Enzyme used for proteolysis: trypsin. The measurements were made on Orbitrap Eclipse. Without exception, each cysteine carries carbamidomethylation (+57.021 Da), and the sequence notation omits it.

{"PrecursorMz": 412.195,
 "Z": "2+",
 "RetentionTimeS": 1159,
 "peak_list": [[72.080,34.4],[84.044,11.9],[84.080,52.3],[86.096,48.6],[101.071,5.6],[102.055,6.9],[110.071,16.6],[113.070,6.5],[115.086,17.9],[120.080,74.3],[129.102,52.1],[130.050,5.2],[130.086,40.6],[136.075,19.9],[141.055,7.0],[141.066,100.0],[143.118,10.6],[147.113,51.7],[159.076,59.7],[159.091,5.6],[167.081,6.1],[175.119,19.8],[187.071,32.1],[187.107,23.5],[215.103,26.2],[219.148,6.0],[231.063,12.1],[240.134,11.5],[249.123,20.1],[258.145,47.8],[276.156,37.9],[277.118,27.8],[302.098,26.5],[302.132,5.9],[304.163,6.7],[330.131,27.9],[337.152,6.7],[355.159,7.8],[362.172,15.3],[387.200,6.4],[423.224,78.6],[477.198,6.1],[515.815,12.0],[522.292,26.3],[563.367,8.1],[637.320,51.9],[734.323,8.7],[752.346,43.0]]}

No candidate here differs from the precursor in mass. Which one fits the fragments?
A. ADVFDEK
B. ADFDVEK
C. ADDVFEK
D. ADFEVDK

ADDVFEK, option C. b and y ions matched: 5 for A, 5 for B, 8 for C and 4 for D.

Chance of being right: 0.99
Ion assignments: 72.080 (immonium V) | 84.044 (immonium E-H2O) | 84.080 (immonium K-NH3) | 102.055 (immonium E) | 120.080 (immonium F) | 129.102 (y(1)-H2O+) | 130.086 (y(1)-NH3+) | 147.113 (y(1)+) | 159.076 (a(2)+) | 187.071 (b(2)+) | 187.107 (int DV-CO) | 215.103 (int DV) | 231.063 (int DD) | 249.123 (int FE-CO) | 258.145 (y(2)-H2O+) | 276.156 (y(2)+) | 277.118 (int FE) | 302.098 (b(3)+) | 330.131 (int DDV) | 362.172 (int DVF) | 423.224 (y(3)+) | 477.198 (int DDVF) | 522.292 (y(4)+) | 637.320 (y(5)+) | 752.346 (y(6)+)